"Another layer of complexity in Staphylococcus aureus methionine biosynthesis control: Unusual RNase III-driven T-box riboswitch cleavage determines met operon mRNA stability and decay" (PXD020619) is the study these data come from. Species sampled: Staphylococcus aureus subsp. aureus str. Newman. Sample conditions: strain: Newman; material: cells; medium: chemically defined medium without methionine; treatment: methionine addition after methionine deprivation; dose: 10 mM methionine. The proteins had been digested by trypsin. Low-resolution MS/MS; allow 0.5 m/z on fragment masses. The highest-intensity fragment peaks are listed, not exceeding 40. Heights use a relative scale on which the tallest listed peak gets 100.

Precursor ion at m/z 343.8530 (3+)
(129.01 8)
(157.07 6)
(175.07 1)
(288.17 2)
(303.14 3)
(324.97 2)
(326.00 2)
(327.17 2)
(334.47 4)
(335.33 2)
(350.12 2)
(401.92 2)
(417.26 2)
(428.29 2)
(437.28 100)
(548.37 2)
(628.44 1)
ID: GVAREDVQR, probability 99%
Modifications: none | Calculated mass: 1028.5363 Da | Precursor error: +0.8 ppm | Intensity explained: 80% | Bonds covered: 4 of 8 | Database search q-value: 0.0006 | Organism: Staphylococcus aureus | Order taken from the database: G1-V2, R4-V7
Annotated peaks: 129.01 is a(2), 175.07 is y(1), 303.14 is y(2), 401.92 is y(6)^2+, 437.28 is y(7)^2+